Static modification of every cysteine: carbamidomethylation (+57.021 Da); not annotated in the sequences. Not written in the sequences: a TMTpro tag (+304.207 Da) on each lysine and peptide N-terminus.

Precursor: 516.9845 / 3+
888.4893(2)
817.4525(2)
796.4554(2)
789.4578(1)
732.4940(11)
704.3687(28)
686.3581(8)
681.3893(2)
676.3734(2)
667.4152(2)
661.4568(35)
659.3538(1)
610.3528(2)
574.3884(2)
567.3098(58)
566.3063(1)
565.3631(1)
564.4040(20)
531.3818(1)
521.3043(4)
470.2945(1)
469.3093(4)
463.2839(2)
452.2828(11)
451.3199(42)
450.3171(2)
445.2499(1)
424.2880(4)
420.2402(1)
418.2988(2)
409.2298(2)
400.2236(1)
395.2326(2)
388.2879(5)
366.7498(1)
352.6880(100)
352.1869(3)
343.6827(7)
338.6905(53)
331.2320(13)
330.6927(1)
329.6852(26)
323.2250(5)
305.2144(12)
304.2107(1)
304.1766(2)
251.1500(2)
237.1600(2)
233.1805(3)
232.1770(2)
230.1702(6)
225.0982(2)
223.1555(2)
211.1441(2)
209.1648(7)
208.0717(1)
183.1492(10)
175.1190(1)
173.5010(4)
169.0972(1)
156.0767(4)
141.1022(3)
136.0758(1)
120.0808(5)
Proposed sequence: DFHIAIPK
Confidence: 50%
Alternative assignments: DFHAIIPK (prob. 15%); DFHAIPIK (prob. 10%)
Measured neutral mass: 1547.932 Da
Ion assignments, assuming the first:
120.08,immonium F
183.15,int. IP-CO
211.14,int. IP
223.16,int. HI-CO
251.15,int. HI
305.21,tag ion
331.23,y3 2+
343.68,b3-H2O 2+
352.69,b3 2+
366.75,y4 2+
400.22,b4-H2O 2+
409.23,b4 2+
420.24,b1
451.32,y1
567.31,b2
661.46,y3
676.37,a3
686.36,b3-H2O
704.37,b3
732.49,y4
789.46,a4
817.45,b4
888.49,b5

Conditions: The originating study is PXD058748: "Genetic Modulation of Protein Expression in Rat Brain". The sample originates from Rattus norvegicus. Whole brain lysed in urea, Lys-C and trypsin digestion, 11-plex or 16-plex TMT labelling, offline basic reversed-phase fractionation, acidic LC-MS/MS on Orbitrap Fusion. Experimental condition: material: whole brain. Enzymatic digestion was performed using trypsin. The mass spectrometer used was Orbitrap Fusion, with HCD as the fragmentation method.